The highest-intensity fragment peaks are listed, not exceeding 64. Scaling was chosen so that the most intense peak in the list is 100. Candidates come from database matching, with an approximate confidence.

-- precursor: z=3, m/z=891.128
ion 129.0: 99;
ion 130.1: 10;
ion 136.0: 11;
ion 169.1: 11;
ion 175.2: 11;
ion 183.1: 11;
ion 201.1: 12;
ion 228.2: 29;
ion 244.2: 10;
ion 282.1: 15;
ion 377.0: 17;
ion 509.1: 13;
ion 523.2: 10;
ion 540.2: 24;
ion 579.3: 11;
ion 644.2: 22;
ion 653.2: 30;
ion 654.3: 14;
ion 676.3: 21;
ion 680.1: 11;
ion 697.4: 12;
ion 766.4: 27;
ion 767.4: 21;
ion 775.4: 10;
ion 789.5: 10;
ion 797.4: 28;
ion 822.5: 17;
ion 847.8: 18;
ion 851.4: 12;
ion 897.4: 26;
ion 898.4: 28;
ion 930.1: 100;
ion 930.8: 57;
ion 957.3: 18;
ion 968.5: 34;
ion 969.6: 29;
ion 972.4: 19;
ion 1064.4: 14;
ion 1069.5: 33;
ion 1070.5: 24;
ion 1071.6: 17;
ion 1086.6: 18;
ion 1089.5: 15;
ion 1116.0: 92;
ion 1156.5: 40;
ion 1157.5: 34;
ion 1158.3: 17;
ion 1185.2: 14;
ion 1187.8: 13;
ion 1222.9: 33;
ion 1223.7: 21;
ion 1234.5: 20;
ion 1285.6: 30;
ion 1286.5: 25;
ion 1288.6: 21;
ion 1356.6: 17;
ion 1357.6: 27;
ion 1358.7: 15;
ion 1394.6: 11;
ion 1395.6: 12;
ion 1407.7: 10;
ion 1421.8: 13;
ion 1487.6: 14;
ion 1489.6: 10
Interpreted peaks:
- Y immonium, 136.0
- y1, 175.2
- b2, 228.2
- b7^2 or y3, 377.0
- b5, 509.1
- y4-17, 523.2
- y4, 540.2
- y5, 653.2
- y5 M+1, 654.3
- y6, 766.4
- y7, 897.4
- y8, 968.5
- y9, 1069.5
- y9 M+1, 1070.5
- y10, 1156.5
- y10 M+1, 1157.5
- y22^2, 1222.9
- y11, 1285.6
- y11 M+1, 1286.5
- y12, 1356.6
- y13, 1487.6
Ranking:
1. KVPALKDGDFLMAESTAMLLYMAR	99%
Modifications: none
Explained intensity: 34%
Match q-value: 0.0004
Protein match: glutathione transferase (gstt1.L, Q6INS0)
Location: 54-77
Protein's organism: Xenopus laevis

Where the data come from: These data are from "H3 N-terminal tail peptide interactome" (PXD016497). The sample was obtained from Xenopus laevis. Proteins were cut into peptides with trypsin. Acquisition: HCD on Orbitrap Fusion. Low-resolution MS/MS; allow 0.5 m/z on fragment masses.